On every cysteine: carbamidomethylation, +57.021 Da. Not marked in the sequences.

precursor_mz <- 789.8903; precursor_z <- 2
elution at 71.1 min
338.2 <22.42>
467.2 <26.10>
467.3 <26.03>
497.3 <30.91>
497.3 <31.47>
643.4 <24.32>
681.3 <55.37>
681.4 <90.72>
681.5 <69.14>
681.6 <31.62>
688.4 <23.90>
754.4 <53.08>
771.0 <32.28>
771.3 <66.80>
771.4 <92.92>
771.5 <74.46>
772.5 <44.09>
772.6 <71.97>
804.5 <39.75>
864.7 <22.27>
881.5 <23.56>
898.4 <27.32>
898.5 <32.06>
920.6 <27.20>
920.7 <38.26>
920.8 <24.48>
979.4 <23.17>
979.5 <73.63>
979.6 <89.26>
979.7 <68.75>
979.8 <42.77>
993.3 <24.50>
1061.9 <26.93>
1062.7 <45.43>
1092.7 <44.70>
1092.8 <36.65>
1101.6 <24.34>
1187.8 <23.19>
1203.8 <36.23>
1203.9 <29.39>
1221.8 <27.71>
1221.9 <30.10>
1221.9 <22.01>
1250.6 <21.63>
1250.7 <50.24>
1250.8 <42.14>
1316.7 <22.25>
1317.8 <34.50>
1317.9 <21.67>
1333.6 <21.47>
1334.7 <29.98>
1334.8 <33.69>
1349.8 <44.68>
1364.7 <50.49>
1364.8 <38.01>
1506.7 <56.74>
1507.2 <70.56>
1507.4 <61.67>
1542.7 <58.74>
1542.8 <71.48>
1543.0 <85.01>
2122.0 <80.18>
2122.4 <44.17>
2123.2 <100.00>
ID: DNQEINAITLEYR (85%)
PTMs: none; Theoretical neutral mass: 1577.7686 Da; Precursor error: -1.6 ppm; Explained intensity: 15%; Bond coverage: 7 of 12; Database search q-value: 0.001; Measured neutral mass: 1577.766 Da; Termini: one end was not made by the enzyme; Residues the ladder does not order: D1-N2, N6-I8, T9-L10, Y12-R13
Ion assignments:
y2 338.2
y3 467.2
y5 681.4
b8-NH3 881.5
b8 898.5
y8 979.6
y9 1092.7
y10-H2O 1203.9
y10 1221.9
y11 1349.8

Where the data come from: Species in the dataset: Mycoplasmoides genitalium G37 and Mycoplasma mycoides subsp. capri str. GM12. Peptides were produced with trypsin as the protease. The peptides were measured on LTQ Orbitrap Velos Pro. Expect fragment mass errors of up to 0.5 m/z.